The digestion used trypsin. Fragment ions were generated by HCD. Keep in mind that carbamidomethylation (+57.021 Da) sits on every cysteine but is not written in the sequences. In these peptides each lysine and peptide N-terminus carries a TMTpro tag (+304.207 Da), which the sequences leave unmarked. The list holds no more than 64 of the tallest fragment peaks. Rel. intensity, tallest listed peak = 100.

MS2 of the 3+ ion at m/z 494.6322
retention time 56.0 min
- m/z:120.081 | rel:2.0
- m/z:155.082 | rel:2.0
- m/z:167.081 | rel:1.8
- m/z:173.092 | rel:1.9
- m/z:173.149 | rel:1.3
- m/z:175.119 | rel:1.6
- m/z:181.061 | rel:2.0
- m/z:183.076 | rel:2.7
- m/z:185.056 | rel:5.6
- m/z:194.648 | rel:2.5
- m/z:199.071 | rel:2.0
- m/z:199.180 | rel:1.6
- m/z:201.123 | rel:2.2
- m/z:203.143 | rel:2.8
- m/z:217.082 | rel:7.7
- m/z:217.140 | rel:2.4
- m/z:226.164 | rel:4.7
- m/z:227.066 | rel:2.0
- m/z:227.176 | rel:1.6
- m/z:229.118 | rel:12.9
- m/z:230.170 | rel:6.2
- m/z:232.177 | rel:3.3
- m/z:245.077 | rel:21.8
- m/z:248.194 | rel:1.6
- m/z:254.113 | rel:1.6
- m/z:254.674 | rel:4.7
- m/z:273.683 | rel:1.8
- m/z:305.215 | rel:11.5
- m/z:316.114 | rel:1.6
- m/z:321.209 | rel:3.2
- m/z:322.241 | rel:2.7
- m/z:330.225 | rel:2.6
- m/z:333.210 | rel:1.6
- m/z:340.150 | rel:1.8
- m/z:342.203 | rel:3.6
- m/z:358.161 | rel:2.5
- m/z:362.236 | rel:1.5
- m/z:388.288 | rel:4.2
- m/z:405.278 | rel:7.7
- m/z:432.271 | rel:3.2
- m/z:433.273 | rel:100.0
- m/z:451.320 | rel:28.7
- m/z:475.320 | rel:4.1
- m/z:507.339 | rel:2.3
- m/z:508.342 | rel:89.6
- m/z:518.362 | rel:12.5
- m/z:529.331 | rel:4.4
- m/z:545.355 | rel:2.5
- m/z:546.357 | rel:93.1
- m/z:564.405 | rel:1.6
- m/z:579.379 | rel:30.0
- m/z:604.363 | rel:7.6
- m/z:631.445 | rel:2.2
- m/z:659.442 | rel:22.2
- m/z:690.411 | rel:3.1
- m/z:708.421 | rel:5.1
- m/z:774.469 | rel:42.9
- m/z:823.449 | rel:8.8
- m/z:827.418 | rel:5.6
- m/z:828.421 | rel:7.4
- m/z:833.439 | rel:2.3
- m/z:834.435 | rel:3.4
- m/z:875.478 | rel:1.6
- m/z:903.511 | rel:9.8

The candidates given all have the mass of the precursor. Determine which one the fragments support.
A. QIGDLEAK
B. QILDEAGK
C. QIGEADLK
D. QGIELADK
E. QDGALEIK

B: QILDEAGK. Matches (b and y ions) = 4 for A, 12 for B, 5 for C, 3 for D and 4 for E.

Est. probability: 99%
Identified fragments:
- 451.320: y1
- 226.164: y1^2
- 508.342: y2
- 254.674: y2^2
- 579.379: y3
- 708.421: y4
- 823.449: y5
- 433.273: b1
- 546.357: b2
- 659.442: b3
- 774.469: b4
- 903.511: b5
- 690.411: y4-18
- 529.331: b2-17
- 405.278: a1
- 518.362: a2
- 631.445: a3
- 199.180: int(IL-28)
- 201.123: int(LD-28)
- 217.082: int(DE-28)
- 227.066: int(DE-18)
- 227.176: int(IL)
- 229.118: int(LD)
- 245.077: int(DE)
- 316.114: int(DEA)
- 340.150: int(LDE-18)
- 342.203: int(ILD)
- 358.161: int(LDE)
- 305.215: cleaved tag